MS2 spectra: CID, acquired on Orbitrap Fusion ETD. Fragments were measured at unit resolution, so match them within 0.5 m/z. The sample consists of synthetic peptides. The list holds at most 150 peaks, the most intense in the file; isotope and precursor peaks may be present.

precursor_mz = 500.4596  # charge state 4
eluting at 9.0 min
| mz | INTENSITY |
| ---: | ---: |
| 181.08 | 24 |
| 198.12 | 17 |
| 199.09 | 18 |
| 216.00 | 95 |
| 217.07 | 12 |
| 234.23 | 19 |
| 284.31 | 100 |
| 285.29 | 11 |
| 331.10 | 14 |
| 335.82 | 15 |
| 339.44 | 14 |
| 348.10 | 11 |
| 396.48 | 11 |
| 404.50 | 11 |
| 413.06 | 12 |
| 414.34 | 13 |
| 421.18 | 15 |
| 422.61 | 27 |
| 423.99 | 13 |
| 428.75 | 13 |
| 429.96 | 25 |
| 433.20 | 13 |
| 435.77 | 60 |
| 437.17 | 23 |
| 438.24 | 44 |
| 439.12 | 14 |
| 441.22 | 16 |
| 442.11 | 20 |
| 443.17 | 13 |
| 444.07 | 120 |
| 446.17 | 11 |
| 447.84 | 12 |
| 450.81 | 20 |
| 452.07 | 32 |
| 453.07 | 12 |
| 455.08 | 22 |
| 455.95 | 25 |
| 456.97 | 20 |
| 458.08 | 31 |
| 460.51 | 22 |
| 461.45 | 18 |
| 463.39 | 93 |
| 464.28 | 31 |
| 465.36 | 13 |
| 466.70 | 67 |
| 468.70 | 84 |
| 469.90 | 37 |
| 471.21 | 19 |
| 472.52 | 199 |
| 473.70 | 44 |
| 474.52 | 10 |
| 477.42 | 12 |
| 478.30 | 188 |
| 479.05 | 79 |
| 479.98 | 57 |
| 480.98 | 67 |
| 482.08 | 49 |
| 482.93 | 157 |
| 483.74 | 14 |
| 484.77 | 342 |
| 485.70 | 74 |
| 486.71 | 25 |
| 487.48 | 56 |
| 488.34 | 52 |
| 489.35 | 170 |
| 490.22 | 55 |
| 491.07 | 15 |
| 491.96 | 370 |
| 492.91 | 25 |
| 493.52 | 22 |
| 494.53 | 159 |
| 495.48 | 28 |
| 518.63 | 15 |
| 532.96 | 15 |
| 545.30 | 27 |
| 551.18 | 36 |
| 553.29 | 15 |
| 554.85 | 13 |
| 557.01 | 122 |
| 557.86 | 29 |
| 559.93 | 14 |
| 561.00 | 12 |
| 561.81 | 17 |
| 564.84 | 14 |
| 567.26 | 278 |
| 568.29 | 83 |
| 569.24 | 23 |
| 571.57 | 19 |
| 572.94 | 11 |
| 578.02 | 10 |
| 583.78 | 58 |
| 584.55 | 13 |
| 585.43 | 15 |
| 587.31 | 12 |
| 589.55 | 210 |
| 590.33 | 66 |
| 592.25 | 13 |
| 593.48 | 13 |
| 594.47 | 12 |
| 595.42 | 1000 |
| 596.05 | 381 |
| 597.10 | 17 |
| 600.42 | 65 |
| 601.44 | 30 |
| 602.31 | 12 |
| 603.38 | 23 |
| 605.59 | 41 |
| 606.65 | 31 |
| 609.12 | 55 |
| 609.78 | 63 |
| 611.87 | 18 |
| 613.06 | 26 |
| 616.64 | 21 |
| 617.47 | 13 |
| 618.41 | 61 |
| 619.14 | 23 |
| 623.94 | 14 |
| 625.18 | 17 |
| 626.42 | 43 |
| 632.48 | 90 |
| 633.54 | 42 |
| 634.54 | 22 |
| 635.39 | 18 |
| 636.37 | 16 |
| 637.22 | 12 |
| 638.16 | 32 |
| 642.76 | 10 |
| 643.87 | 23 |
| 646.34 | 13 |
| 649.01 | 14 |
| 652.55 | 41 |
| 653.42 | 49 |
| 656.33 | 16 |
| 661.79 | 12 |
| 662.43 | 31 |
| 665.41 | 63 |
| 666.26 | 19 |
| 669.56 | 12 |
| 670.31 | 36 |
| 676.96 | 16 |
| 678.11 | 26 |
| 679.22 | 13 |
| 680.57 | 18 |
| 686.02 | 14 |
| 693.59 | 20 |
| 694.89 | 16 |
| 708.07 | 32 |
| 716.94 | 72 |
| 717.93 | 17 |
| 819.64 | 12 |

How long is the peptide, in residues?
A total of 18 residues.

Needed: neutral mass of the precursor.
1997.809 Da, obtained as 4 × (m/z − 1.00728).

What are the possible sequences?
SQDSDHPPSHDTQPGEHQ
Conf.: secure
Also possible: none in contention

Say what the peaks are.
  595.42 y16+++
  567.26 y5
  478.30 b13+++
  557.01 y15+++
  444.07 y12+++
  284.31 y2 or y5++
  216.00 b2
  670.31 b6

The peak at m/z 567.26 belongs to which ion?
The signal at m/z 567.26 corresponds to y5, namely the last 5 residues (PGEHQ), charge 1+.

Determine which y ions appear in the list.
y5, y12, y15 and y16.

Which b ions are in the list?
b2, b6 and b13.